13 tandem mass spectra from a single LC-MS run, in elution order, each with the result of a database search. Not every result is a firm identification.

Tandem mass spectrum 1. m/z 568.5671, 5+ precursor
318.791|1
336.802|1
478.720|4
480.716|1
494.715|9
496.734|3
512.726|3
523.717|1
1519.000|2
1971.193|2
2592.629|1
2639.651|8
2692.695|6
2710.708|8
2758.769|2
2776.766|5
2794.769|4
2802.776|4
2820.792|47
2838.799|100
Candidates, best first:
  AKKRKKKSYTTPKKNKHKRKKVK (60%)
What each peak is: 1519.000: y12; 1971.193: y16; 2639.651: y21; 2692.695: b22; 2838.799: prec

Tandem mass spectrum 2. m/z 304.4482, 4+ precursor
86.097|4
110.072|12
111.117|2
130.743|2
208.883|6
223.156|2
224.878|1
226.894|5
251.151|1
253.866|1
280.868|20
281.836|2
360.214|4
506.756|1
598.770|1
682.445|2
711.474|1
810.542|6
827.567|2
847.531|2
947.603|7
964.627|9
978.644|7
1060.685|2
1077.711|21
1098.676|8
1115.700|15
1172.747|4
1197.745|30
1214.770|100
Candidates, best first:
  HIHKRIRRV (90%)
PTMs: none | Chemical formula: C53H95N23O10 | Calculated mass: 1213.7632 Da | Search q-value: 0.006
What each peak is: 86.097: immonium L/I; 110.072: immonium H; 223.156: a2; 251.151: b2; 360.214: a3; 682.445: y5-NH3; 810.542: y6-NH3; 827.567: y6; 947.603: y7-NH3; 964.627: y7; 1060.685: y8-NH3; 1077.711: y8; 1214.770: prec

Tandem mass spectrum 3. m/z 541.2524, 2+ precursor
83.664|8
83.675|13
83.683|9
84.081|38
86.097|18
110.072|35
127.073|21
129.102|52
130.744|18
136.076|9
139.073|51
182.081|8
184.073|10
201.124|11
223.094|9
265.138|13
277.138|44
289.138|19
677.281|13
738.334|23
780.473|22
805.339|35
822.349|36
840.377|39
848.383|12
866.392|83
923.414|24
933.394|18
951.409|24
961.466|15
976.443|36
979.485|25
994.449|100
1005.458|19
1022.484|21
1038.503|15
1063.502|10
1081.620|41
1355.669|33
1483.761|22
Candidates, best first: unassigned

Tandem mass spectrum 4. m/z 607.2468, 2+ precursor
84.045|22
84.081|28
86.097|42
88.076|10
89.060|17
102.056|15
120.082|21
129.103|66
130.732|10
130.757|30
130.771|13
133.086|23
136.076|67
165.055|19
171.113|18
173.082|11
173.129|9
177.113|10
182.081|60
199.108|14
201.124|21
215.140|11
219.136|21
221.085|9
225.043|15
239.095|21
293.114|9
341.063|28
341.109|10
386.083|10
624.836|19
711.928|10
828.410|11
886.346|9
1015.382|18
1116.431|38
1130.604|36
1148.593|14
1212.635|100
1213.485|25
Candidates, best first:
  TPEQYYFCY (55%)
What each peak is: 84.045: immonium E-H2O; 102.056: immonium E; 120.082: immonium F; 136.076: immonium Y; 171.113: a2; 182.081: y1; 199.108: b2; 886.346: y6; 1015.382: y7; 1213.485: prec

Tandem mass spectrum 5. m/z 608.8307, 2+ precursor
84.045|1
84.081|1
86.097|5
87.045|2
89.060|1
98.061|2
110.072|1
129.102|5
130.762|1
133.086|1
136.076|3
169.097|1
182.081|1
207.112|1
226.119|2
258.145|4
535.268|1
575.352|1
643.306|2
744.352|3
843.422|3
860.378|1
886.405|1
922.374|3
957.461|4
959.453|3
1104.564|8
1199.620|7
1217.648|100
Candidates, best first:
  RELESEVNKL (65%)
What each peak is: 84.045: immonium E-H2O; 84.081: immonium K-NH3; 86.097: immonium L/I; 744.352: b6; 843.422: b7; 957.461: b8

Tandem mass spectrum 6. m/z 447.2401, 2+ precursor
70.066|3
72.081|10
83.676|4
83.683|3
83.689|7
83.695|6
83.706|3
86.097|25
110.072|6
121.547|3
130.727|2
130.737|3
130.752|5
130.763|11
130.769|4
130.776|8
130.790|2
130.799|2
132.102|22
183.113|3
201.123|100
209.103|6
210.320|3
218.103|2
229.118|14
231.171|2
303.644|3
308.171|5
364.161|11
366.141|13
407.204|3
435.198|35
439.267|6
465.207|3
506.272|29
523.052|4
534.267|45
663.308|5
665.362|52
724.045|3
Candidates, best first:
  DLPEHAVL (65%)
What each peak is: 70.066: immonium P; 72.081: immonium V; 86.097: immonium L/I; 110.072: immonium H; 132.102: y1; 201.123: a2; 209.103: int HA; 229.118: b2; 231.171: y2; 308.171: int HAV; 364.161: int PEH; 435.198: int PEHA; 439.267: y4; 534.267: int PEHAV; 663.308: b6; 665.362: y6

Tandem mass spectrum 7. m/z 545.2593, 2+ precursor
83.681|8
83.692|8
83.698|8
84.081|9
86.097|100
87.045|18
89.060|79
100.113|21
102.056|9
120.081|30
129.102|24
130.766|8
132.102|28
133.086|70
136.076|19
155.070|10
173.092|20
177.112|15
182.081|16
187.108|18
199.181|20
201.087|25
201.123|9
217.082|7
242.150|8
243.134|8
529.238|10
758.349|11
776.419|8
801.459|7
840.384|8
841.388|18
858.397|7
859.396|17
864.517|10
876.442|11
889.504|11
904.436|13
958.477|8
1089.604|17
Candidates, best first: no confident match

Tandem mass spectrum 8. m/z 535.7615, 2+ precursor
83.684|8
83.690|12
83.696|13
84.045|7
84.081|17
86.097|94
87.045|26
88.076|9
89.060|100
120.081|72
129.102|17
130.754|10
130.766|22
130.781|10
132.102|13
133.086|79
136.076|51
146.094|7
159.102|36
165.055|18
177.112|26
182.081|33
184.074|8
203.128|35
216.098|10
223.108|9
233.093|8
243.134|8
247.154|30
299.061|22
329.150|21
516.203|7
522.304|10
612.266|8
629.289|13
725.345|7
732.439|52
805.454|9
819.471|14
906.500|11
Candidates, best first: unidentified

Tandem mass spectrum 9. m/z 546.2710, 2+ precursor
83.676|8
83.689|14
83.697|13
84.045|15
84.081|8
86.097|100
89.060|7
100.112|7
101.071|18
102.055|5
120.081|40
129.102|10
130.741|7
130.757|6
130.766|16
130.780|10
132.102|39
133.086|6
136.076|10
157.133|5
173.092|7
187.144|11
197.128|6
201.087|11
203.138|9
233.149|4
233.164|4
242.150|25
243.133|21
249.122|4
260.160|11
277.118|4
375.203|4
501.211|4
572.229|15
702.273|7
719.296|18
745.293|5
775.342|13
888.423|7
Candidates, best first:
  AEEQNFLQL (95%)
PTMs: none | Chemical formula: C48H74N12O17 | Calculated mass: 1090.5295 Da | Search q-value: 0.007
What each peak is: 84.045: immonium E-H2O; 86.097: immonium L/I; 101.071: immonium Q; 102.055: immonium E; 120.081: immonium F; 132.102: y1; 173.092: a2; 201.087: b2; 242.150: y2-H2O; 243.133: y2-NH3; 260.160: y2; 375.203: int NFL; 572.229: b5; 702.273: b6-NH3; 719.296: b6

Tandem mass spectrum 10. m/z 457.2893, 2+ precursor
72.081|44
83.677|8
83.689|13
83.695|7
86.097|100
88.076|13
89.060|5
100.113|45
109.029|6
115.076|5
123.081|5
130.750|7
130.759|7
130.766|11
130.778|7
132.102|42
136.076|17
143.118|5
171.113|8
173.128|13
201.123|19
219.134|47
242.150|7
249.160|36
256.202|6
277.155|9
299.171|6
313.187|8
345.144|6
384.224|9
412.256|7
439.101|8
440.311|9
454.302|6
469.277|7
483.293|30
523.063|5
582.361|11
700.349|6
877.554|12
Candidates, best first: none found

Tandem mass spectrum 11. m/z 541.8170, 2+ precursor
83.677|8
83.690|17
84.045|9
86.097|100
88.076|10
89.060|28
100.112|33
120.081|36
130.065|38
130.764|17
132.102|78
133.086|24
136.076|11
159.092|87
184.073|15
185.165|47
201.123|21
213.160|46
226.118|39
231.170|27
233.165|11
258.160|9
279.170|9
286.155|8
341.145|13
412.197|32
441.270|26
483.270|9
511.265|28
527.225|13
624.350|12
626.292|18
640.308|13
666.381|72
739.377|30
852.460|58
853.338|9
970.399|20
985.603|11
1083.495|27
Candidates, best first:
  VLIDPQWVL (95%)
PTMs: none | Chemical formula: C53H83N11O13 | Calculated mass: 1081.6172 Da | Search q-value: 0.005
What each peak is: 84.045: immonium Q-NH3; 86.097: immonium L/I; 132.102: y1; 159.092: immonium W; 185.165: a2; 213.160: b2; 226.118: int PQ; 231.170: y2; 258.160: int WV-CO; 286.155: int WV; 341.145: int DPQ; 412.197: int PQW; 441.270: b4; 511.265: int PQWV; 527.225: int DPQW; 666.381: b6; 739.377: y6-H2O; 852.460: b7

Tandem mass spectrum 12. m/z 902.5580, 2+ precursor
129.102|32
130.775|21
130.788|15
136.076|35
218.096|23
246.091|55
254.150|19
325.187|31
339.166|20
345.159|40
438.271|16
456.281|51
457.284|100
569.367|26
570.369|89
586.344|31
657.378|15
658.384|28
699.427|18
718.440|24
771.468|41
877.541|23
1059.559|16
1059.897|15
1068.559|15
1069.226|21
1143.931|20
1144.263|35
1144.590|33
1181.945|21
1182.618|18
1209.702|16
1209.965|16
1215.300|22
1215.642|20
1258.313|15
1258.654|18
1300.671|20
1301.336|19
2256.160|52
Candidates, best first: no peptide assigned

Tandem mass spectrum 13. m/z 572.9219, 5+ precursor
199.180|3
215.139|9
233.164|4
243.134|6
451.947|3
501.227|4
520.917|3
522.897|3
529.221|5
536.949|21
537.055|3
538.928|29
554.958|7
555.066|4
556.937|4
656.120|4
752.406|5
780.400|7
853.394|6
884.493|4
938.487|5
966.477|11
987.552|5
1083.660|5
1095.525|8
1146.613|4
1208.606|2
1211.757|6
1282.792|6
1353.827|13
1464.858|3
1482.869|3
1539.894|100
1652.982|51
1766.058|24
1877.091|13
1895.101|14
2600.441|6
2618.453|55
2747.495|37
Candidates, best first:
  LEFRSFWELIGEAAKSVKLERPVR (99%)
PTMs: none | Chemical formula: C132H210N36O35 | Calculated mass: 2859.5759 Da | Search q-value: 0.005
What each peak is: 215.139: a2; 243.134: b2; 451.947: y12+++; 752.406: a6; 780.400: b6; 938.487: a7; 966.477: b7; 1083.660: y9; 1095.525: b8; 1208.606: b9; 1211.757: y10; 1282.792: y11; 1353.827: y12; 1464.858: y13-H2O; 1482.869: y13; 1539.894: y14; 1652.982: y15; 1766.058: y16; 1877.091: y17-H2O; 1895.101: y17; 2600.441: y22-H2O; 2618.453: y22; 2747.495: y23

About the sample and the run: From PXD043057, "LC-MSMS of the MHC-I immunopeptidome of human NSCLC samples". The analysed material came from Homo sapiens. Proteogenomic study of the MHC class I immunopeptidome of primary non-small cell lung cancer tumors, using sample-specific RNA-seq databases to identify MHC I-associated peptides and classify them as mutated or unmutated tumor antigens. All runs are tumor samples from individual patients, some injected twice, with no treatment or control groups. Recorded for this sample: material: lung tumor tissue; clinical group: non-small cell lung carcinoma; extract: MHC class I immunoprecipitation (W6/32), eluted peptides. The peptides were not produced by a protease digestion step. The instrument used was orbitrap.